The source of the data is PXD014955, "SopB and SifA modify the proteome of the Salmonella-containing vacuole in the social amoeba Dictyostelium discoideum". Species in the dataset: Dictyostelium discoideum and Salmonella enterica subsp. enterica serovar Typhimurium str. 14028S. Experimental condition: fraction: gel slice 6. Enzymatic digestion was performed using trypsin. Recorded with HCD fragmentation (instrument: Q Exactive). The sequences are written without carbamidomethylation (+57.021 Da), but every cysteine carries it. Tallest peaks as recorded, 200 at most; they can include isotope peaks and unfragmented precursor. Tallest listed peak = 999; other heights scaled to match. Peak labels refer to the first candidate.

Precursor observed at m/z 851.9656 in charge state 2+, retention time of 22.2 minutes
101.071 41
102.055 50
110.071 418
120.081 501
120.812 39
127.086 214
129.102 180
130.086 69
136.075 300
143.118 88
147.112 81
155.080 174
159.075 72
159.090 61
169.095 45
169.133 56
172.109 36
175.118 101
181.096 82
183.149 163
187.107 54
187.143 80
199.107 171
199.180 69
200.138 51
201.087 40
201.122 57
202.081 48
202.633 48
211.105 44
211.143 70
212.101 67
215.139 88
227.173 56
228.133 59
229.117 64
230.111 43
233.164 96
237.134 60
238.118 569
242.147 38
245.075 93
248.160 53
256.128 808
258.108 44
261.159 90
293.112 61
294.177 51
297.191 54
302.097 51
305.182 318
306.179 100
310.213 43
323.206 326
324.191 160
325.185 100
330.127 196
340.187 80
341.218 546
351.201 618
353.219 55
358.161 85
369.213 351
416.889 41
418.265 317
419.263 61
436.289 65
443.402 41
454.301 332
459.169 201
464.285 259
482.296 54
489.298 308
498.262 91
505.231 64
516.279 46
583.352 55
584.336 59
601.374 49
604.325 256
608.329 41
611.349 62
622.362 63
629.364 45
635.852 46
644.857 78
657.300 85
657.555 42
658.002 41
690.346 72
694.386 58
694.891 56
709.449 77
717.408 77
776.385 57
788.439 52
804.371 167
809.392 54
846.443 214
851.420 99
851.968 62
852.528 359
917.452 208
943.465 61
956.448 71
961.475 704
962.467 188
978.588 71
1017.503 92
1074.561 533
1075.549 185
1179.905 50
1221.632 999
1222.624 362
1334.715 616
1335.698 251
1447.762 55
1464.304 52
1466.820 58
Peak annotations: 102.055 Imm-E, 120.081 Imm-F, 127.086 a2, 129.102 y1-H2O, 130.086 y1-NH3, 147.112 y1, 155.080 b2, 159.075 internal-GT, 181.096 internal-PT-H2O, 187.143 internal-TI-CO, 199.107 internal-PT, 199.180 internal-II-CO, 201.122 internal-ID-CO, 215.139 internal-TI, 227.173 internal-II, 228.133 a3, 229.117 internal-ID, 233.164 internal-IF-CO, 238.118 b3-H2O, 242.147 internal-AIG, 245.075 internal-DE, 248.160 y2, 256.128 b3, 261.159 internal-IF, 305.182 y3, 341.218 a4, 351.201 b4-H2O, 358.161 internal-IDE, 369.213 b4, 418.265 y4, 454.301 a5, 464.285 b5-H2O, 482.296 b5, 489.298 y5, 505.231 internal-FIDE, 604.325 y6, 611.349 b6-H2O, 629.364 b6, 717.408 y7, 846.443 y8, 851.968 precursor++, 943.465 y9-H2O, 961.475 y9, 1074.561 y10, 1221.632 y11, 1334.715 y12
Proposed peptides: {"GPTIIFIDELDAIGTK": "high"}
Modifications: none; Chemical formula: C78H127N17O25; Calculated monoisotopic mass: 1701.9189 Da; Precursor mass error: -1.3 ppm; Explained intensity: 60%; Backbone bonds with an ion: 14 of 15; Protein's organism: Dictyostelium discoideum; Order not shown by the fragments: G1-P2